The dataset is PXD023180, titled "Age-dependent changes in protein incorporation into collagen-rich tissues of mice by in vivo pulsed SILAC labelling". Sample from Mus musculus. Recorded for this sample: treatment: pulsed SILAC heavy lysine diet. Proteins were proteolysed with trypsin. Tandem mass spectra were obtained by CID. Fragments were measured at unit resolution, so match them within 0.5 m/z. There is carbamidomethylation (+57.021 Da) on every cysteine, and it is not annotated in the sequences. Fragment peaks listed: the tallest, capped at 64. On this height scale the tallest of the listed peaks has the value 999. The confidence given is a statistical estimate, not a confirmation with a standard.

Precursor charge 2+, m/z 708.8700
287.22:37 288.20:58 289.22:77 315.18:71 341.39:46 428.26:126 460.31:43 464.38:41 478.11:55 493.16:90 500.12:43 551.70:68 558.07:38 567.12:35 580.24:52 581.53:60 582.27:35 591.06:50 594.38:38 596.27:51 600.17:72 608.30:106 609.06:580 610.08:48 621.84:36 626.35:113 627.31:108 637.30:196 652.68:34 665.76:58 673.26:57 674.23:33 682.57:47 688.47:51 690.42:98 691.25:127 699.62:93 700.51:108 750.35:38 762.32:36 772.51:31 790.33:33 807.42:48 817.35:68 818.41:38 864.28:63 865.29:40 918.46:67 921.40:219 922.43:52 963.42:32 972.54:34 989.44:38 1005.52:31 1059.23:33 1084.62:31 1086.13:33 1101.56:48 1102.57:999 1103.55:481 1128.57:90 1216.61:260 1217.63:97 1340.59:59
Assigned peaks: 287.22 -> a3, 315.18 -> b3, 428.26 -> y4, 582.27 -> b6-H2O, 609.06 -> y11 2+, 688.47 -> y6, 699.62 -> precursor-H2O 2+, 817.35 -> y7, 818.41 -> y7 13C, 918.46 -> y8, 972.54 -> b9-NH3, 989.44 -> b9, 1005.52 -> y9, 1084.62 -> y10-H2O, 1102.57 -> y10, 1103.55 -> y10 13C, 1216.61 -> y11, 1217.63 -> y11 13C
Sequence: SLNPSTEFISSTK(+6.02) 0.99
PTMs: a heavy SILAC label on K13 | Elemental formula: C55[13C]6H99N15O23 | Calculated mass: 1415.7240 Da | Matched intensity: 52% | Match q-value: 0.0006 | Protein match: Serpin B5 (Serpinb5, P70124) | Location: 97-109 | Species: Mus musculus | Stretches of unproven order: S1-L2, F8-I9, S10-K13